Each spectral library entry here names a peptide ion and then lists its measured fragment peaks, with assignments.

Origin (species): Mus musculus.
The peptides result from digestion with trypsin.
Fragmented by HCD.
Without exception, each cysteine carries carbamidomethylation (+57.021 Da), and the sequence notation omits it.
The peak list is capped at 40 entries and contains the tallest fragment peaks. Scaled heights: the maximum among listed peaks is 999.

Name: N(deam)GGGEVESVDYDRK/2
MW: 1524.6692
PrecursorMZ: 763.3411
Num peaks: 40
110.0717 262
129.1025 359 y1-H2O
136.0757 171 imm(Y)
147.1128 173 y1
175.1188 289
187.0722 147 internal-GE
210.0254 141
215.9675 152
215.9925 361
244.0920 147 internal-GGE
244.1659 243
287.0993 126 b4
302.8271 249
303.2136 333 y2
357.1373 119
370.1348 122
398.1310 264 b5-H2O
416.1418 399 b5
487.2155 166 a6
515.2083 237 b6
581.3068 346 y4
648.8054 133 y11++
677.3212 162 y12++
696.3308 520 y5
705.8300 348 y13++
706.3218 207
727.3470 118
728.3416 118
730.8300 129
732.3713 159
745.3412 539
746.3622 357
753.8446 210
754.3401 412 precursor-H2O++
795.3969 221 y6
882.4277 752 y7
883.4180 244
993.4627 151 y8-H2O
1011.4741 999 y8
1110.5375 437 y9
Confidence: almost certain, 98%